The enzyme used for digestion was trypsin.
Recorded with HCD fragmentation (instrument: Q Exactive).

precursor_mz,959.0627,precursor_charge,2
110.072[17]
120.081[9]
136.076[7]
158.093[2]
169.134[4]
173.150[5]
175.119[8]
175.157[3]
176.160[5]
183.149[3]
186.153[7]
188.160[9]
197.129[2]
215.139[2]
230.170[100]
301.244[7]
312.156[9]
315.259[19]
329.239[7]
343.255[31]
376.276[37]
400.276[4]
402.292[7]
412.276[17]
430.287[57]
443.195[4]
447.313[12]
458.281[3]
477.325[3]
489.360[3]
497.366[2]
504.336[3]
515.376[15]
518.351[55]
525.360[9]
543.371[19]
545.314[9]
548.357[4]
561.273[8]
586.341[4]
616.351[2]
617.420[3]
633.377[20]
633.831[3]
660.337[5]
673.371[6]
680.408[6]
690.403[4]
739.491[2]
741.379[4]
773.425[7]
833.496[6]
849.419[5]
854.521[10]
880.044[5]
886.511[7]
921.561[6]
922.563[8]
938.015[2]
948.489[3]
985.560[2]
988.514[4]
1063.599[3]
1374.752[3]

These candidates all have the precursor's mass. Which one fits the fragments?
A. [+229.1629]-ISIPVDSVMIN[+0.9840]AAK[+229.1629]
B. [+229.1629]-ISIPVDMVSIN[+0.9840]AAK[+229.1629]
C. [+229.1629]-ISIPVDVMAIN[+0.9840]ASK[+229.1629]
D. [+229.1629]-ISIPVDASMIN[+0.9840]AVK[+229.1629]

Result: B, [+229.1629]-ISIPVDMVSIN[+0.9840]AAK[+229.1629]. Per candidate, the matched b and y ions number 11 for A, 13 for B, 9 for C and 8 for D.

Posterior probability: 99%
Fragment ions: {"376.276": "y1+ +K[+229.1629]", "447.313": "y2+ +A", "518.351": "y3+ +A", "633.377": "y4+ +N[+0.9840]", "833.496": "y6+ +SI", "1063.599": "y8+ +MV", "1374.752": "y11+ +PVD", "343.255": "b1+ +[+229.1629]-I", "430.287": "b2+ +S", "543.371": "b3+ +I", "739.491": "b5+ +PV", "854.521": "b6+ +D", "985.560": "b7+ +M", "616.351": "y4-NH3+", "412.276": "b2-H2O+", "525.360": "b3-H2O+", "315.259": "a1+", "402.292": "a2+", "515.376": "a3+", "169.134": "int. PV-CO", "197.129": "int. PV", "312.156": "int. PVD", "443.195": "int. PVDM", "230.170": "whole tag"}